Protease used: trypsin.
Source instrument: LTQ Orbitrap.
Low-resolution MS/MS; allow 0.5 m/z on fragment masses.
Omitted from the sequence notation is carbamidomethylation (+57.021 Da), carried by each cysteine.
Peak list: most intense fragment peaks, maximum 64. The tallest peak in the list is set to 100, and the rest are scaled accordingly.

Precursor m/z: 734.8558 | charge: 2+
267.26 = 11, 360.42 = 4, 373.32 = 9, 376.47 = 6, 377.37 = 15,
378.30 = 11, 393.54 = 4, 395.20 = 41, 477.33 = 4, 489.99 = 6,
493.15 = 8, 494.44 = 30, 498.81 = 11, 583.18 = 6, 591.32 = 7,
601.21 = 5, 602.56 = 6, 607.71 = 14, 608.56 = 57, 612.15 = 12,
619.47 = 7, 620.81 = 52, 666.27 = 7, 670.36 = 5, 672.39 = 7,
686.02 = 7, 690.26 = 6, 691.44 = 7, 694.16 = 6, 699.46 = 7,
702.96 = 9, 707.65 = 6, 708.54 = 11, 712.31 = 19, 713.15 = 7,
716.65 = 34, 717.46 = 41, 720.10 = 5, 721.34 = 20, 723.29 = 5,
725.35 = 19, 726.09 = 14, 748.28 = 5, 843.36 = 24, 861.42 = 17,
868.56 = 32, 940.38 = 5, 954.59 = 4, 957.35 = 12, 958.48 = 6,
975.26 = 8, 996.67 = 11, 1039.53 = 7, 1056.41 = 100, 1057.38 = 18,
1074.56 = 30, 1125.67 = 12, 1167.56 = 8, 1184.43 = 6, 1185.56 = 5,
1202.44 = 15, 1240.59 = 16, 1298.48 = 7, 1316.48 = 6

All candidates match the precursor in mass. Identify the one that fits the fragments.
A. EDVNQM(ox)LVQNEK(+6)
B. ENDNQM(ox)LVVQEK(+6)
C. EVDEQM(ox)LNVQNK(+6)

Pick C, EVDEQM(ox)LNVQNK(+6). Match counts for b and y ions: 3 for A, 10 for B and 19 for C.

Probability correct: 99%
Peak identities: y(2) 267.26 | y(3)-H2O 377.37 | y(3) 395.20 | y(4)-NH3 477.33 | y(4) 494.44 | y(8)²⁺ 498.81 | b(5)-H2O 583.18 | y(5)-NH3 591.32 | b(5) 601.21 | y(5) 608.56 | y(10)-H2O²⁺ 612.15 | y(10)²⁺ 620.81 | y(11)²⁺ 670.36 | y(6) 721.34 | parent-H2O²⁺ 726.09 | b(6) 748.28 | b(7)-H2O 843.36 | b(7) 861.42 | y(7) 868.56 | b(8)-H2O 957.35 | b(8) 975.26 | y(8) 996.67 | b(9)-H2O 1056.41 | b(9)-H2O 13C 1057.38 | b(9) 1074.56 | y(9) 1125.67 | b(10) 1202.44 | y(10) 1240.59 | b(11) 1316.48